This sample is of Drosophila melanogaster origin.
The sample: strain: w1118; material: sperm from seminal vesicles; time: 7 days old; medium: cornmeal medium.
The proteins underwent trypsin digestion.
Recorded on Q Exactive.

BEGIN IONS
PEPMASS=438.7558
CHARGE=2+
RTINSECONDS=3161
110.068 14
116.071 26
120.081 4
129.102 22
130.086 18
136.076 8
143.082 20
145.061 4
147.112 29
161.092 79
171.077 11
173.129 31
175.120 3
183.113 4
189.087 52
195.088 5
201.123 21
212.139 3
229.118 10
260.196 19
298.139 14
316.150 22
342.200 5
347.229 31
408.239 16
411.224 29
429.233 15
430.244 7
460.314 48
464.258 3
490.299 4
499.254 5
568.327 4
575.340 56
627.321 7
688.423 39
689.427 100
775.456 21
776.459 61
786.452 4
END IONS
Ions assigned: y1 = 147.112, y2 = 260.196, y3 = 347.229, y4 = 460.314, y5 = 575.340, y6 = 688.423, y7 = 775.456, b2 = 189.087, y1-18 = 129.102, y1-17 = 130.086, b2-18 = 171.077, a2 = 161.092, p-17^2 = 430.244, int(SL-28) = 173.129, int(SL-18) = 183.113, int(SL) = 201.123, int(LD) = 229.118, int(SLD-18) = 298.139, int(SLD) = 316.150, int(LDL) = 342.200, int(SLDL) = 429.233
Candidates:
#1 TSLDLSIK: almost certain, 99%
Formula: C38H69N9O14
Calculated mass: 875.4964 Da
Error: +0.7 ppm
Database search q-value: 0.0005
Stretches of unproven order: none